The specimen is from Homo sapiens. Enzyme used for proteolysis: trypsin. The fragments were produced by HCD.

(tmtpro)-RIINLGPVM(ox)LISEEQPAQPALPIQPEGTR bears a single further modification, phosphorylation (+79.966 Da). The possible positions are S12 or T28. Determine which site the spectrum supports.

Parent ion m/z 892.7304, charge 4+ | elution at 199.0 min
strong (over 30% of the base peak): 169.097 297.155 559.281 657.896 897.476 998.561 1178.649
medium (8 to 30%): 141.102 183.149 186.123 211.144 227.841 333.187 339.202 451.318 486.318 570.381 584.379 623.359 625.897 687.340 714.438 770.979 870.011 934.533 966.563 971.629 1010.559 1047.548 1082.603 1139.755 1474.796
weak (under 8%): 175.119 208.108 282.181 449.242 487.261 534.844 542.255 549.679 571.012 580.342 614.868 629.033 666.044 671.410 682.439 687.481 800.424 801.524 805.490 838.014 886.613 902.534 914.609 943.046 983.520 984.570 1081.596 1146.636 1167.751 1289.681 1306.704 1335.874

Supporting ion data: y5 at 559.281, y8 at 897.476 and y11 at 1178.649. Fit: S12, not T28. S12 is the modified position, so the peptide reads (tmtpro)-RIINLGPVM(ox)LIS(ph)EEQPAQPALPIQPEGTR.

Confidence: 99%
Peaks accounted for: 1178.649 -> y11, 897.476 -> y8, 169.097 -> int. PA, 297.155 -> int. QPA, 998.561 -> b15-H3PO4++, 657.896 -> b9++, 559.281 -> y5, 584.379 -> b8++, 141.102 -> int. PA-CO, 714.438 -> b10++, 934.533 -> b14-H3PO4++, 486.318 -> b6++, 183.149 -> int. LP-CO, 1474.796 -> y14, 1047.548 -> b15++, 770.979 -> b11++, 1010.559 -> y9, 971.629 -> b6, 333.187 -> y3, 687.340 -> y6, 339.202 -> int. PIQ, 870.011 -> b13-H3PO4++, 1082.603 -> b17-H3PO4++, 1139.755 -> a8, 211.144 -> int. LP, 805.490 -> b12-H3PO4++, 282.181 -> int. PAL, 1306.704 -> y12, 542.255 -> y5-NH3, 534.844 -> b7++, 1081.596 -> y10, 449.242 -> y8++, 886.613 -> a5, 175.119 -> y1, 1167.751 -> b8, 914.609 -> b5, 1289.681 -> y12-NH3, 800.424 -> y7, 1146.636 -> b18-H3PO4++, 983.520 -> b14++, 801.524 -> b4, 687.481 -> b3